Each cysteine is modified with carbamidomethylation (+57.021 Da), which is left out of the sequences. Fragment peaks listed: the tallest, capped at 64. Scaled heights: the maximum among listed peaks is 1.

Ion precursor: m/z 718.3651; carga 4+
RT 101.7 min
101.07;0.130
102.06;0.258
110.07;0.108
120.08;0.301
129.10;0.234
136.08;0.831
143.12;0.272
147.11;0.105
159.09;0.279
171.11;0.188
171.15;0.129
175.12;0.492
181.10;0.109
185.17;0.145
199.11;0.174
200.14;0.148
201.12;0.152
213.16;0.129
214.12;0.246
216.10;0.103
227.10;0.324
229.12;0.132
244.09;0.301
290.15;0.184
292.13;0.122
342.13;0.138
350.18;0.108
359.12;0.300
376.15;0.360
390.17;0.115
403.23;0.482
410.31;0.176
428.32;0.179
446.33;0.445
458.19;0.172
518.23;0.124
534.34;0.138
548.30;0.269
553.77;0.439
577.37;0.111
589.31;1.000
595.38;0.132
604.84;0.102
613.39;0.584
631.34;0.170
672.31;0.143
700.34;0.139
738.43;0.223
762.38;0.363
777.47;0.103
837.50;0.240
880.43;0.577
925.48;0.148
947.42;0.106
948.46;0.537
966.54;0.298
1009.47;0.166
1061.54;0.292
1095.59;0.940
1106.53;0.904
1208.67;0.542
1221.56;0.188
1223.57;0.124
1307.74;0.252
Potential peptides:
#1 AVIIHGFVEELVVNEDPEYQWIDR (confidence 0.99)
Calculated monoisotopic mass: 2869.4287 Da; Bond coverage: 16 of 23; Source protein: C2 domain-containing protein 5 (C2CD5, Q86YS7); Protein's organism: Homo sapiens; Order not shown by the fragments: A1-V2, I3-H5, G6-F7, V13-E15, Y19-Q20
Identified fragments: 101.07 is immonium Q | 102.06 is immonium E | 110.07 is immonium H | 120.08 is immonium F | 136.08 is immonium Y | 143.12 is a2 | 159.09 is immonium W | 171.11 is b2 | 175.12 is y1 | 185.17 is internal VI-CO | 199.11 is internal PE-CO | 201.12 is internal VE-CO | 213.16 is internal VI | 214.12 is internal VN | 216.10 is internal NE-CO | 227.10 is internal PE | 229.12 is internal VE | 244.09 is internal NE | 290.15 is y2 | 292.13 is internal YQ | 342.13 is internal EDP | 350.18 is y5-H2O^2+ | 359.12 is internal NED | 390.17 is internal PEY | 403.23 is y3 | 458.19 is internal VNED | 518.23 is internal PEYQ | 534.34 is b5 | 548.30 is b10^2+ | 553.77 is y8^2+ | 589.31 is y4 | 604.84 is b11^2+ | 700.34 is y5-NH3 | 738.43 is b7 | 837.50 is b8 | 880.43 is y6 | 966.54 is b9 | 1009.47 is y7 | 1095.59 is b10 | 1106.53 is y8 | 1208.67 is b11 | 1221.56 is y9 | 1307.74 is b12

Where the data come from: The origin of the sample is Homo sapiens. Experimental condition: material: bladder tissue; method: LC-MS/MS, Q Exactive HF. The proteins had been digested by trypsin. The peptide ions were fragmented by HCD.